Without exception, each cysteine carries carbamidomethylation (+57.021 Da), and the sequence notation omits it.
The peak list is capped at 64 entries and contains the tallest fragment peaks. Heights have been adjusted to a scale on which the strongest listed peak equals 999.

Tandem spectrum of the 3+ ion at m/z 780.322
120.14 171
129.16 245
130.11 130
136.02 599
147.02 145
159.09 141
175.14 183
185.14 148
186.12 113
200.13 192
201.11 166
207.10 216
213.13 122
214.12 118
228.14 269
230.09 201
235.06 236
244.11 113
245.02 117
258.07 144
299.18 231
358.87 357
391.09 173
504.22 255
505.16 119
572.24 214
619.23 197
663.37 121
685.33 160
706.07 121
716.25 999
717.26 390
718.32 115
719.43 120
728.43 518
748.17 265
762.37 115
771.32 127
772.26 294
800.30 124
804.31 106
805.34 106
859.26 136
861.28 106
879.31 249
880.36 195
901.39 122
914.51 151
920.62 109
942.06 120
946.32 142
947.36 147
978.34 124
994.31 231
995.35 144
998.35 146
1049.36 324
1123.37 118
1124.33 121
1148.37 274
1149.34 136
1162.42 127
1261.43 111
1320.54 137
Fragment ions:
mz,ion
716.25,y6
136.02,Imm-Y
717.26,y6 13C
358.87,y6++
504.22,y4
879.31,y7
235.06,b2
994.31,y8
207.10,a2
619.23,y5
175.14,y1
391.09,y3
120.14,Imm-F
995.35,y8 13C
1123.37,y9
861.28,b15++ or y7-H2O
Match: SFISSGDYDDEEDYPDLSER
How sure: near certain
PTMs: none
Molecular formula: C99H139N23O43
Matched intensity: 37%
Cleavages seen: 9 of 19
Source protein: EF-hand domain-containing protein (A0A913Y813)
Residues: 28-47
Protein's organism: Exaiptasia diaphana
Measured neutral mass: 2337.944 Da

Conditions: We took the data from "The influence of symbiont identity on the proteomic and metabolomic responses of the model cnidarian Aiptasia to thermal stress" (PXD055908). Organism of origin: Exaiptasia diaphana. Sample conditions: material: host tissue fraction (symbionts removed). Digest: trypsin. Which instrument and fragmentation? Orbitrap Fusion Lumos and HCD. Low-resolution MS/MS; allow 0.5 m/z on fragment masses.